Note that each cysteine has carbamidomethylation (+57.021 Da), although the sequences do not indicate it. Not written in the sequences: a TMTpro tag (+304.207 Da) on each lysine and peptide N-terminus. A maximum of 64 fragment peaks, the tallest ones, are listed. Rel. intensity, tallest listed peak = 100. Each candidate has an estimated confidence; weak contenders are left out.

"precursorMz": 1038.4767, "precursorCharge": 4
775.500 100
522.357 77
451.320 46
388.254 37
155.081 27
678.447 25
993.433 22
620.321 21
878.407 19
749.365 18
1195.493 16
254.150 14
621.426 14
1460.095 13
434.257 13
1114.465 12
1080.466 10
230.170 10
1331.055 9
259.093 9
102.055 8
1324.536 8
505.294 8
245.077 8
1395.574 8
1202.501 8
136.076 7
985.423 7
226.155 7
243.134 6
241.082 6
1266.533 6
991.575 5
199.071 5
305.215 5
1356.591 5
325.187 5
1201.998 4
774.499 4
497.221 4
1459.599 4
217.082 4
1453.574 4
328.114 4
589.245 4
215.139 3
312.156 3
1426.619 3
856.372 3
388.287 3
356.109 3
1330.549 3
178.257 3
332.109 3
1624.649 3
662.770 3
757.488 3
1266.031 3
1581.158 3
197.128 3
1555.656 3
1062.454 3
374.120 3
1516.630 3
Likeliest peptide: EADEEDSDEETSYPERSEQEEELESEPGVAK (99%)
Modifications: only the fixed ones
Chemical formula: C159[13C]14H266N38[15N]4O75
Theoretical neutral mass: 4149.8643 Da
Error: +3.2 ppm
Explained intensity: 86%
Backbone bonds with an ion: 20 of 30
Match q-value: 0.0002
From protein: Mitochondrial transcription rescue factor 1 (Mtres1, Q9CQF4)
Observed mass: 4149.878 Da
Assignments: 102.055 (imm(E)), 136.076 (imm(Y)), 155.081 (int(PG)), 199.071 (int(SE-H2O)), 215.139 (int(EL-CO)), 217.082 (int(SE)), 241.082 (int(EE-H2O)), 243.134 (int(EL)), 245.077 (int(DE)), 254.150 (int(PGV)), 259.093 (int(EE)), 305.215 (whole tag), 325.187 (int(PGVA)), 332.109 (int(EDS)), 356.109 (int(DEE-H2O)), 374.120 (int(DEE)), 388.254 (y5(2+)), 434.257 (b1), 451.320 (y1), 505.294 (b2), 522.357 (y2), 620.321 (b3), 621.426 (y3), 678.447 (y4), 749.365 (b4), 775.500 (y5), 878.407 (b5), 991.575 (y7), 993.433 (b6), 1062.454 (b7-H2O), 1080.466 (b7), 1195.493 (b8), 1201.998 (b18(2+)), 1202.501 (b18(2+) 13C), 1266.031 (b19(2+)), 1266.533 (b19(2+) 13C), 1324.536 (b9), 1330.549 (b20(2+)), 1331.055 (b20(2+) 13C), 1453.574 (b10), 1459.599 (b22(2+)), 1460.095 (b22(2+) 13C)

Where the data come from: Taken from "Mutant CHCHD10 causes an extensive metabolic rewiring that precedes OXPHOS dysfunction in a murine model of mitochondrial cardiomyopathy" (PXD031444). This one is from Mus musculus. The sample: material: heart. Protease: trypsin. Fragmentation by HCD; spectra measured on Orbitrap Fusion Lumos.